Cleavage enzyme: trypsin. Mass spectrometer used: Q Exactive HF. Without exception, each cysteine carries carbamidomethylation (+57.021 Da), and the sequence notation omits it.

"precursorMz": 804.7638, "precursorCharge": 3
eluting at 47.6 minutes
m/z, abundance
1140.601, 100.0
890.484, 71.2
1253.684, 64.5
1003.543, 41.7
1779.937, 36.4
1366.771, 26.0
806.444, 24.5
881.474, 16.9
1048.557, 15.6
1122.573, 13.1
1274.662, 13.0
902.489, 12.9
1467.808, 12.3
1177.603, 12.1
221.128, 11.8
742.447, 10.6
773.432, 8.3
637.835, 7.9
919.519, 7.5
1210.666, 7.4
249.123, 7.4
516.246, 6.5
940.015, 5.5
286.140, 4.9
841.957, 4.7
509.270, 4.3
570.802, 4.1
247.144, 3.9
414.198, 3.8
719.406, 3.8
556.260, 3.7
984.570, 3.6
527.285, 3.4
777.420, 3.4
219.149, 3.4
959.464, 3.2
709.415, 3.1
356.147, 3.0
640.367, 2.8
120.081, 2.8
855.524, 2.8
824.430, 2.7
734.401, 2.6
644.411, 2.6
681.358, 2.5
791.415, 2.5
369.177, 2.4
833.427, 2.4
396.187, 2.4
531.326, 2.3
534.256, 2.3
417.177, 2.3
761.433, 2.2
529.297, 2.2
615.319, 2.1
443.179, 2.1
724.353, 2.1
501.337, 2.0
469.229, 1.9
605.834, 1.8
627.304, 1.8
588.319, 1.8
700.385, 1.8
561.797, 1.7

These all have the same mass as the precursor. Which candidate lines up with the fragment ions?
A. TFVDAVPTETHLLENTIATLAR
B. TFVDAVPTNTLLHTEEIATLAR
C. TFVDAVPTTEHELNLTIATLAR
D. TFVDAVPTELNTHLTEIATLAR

Option: B; peptide: TFVDAVPTNTLLHTEEIATLAR. Compare the matched b and y ions: 8 for A, 16 for B, 8 for C and 8 for D.

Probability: 99%
Interpreted peaks: 120.081 = immonium F; 219.149 = FV-CO internal; 221.128 = a2+; 247.144 = FV internal; 249.123 = b2+; 286.140 = VDA internal; 414.198 = PTNT internal; 516.246 = b5-H2O+; 527.285 = PTNTL internal; 531.326 = y5+; 534.256 = b5+; 561.797 = y10-H2O++; 570.802 = y10++; 615.319 = b6-H2O+; 640.367 = PTNTLL internal; 644.411 = y6+; 734.401 = y13++; 841.957 = y15++; 881.474 = y16-H2O++; 890.484 = y16++; 902.489 = y8+; 940.015 = y17++; 1003.543 = y9+; 1140.601 = y10+; 1253.684 = y11+; 1366.771 = y12+; 1467.808 = y13+; 1779.937 = y16+